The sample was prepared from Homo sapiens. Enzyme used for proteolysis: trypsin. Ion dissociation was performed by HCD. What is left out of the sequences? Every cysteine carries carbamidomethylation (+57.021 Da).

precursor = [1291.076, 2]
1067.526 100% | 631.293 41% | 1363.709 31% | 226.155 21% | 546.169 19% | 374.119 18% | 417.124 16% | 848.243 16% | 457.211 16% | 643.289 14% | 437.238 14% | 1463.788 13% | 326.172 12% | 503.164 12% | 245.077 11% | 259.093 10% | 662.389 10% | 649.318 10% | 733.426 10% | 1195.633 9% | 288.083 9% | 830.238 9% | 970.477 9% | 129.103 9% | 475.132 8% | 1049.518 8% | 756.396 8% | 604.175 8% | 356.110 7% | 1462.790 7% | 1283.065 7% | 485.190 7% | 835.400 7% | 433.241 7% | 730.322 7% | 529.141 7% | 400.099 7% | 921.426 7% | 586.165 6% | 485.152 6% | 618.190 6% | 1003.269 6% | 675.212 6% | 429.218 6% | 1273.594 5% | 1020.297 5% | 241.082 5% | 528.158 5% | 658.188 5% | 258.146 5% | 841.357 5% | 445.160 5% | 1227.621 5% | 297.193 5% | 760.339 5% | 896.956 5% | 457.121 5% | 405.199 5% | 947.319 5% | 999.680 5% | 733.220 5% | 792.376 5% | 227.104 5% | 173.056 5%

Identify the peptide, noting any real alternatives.
* (carb)-EDEEEDDDVVAPKPPIEPEEEK (confident, 99%)

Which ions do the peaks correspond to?
129.103 y1-H2O | 173.056 b1 | 226.155 int(PK) | 227.104 int(EP) | 241.082 int(EE-H2O) | 245.077 int(DE) | 258.146 y2-H2O | 259.093 int(EE) | 288.083 b2 | 297.193 int(APK) | 356.110 int(DEE-H2O) | 374.119 int(DEE) | 405.199 y3 | 417.124 b3 | 437.238 int(PPIE) | 445.160 int(DDDV) | 475.132 int(EDDD) | 485.190 int(EPEE) | 503.164 int(DEEE) | 528.158 b4-H2O | 546.169 b4 | 631.293 y5 | 662.389 int(PKPPIE) | 675.212 b5 | 760.339 y6 | 970.477 y8 | 1020.297 b8 | 1049.518 y9-H2O | 1067.526 y9 | 1195.633 y10 | 1363.709 y12 | 1462.790 y13 | 1463.788 y13 iso1

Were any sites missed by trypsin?
No missed sites.

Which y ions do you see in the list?
y3, y5, y6, y8, y9, y10, y12 and y13.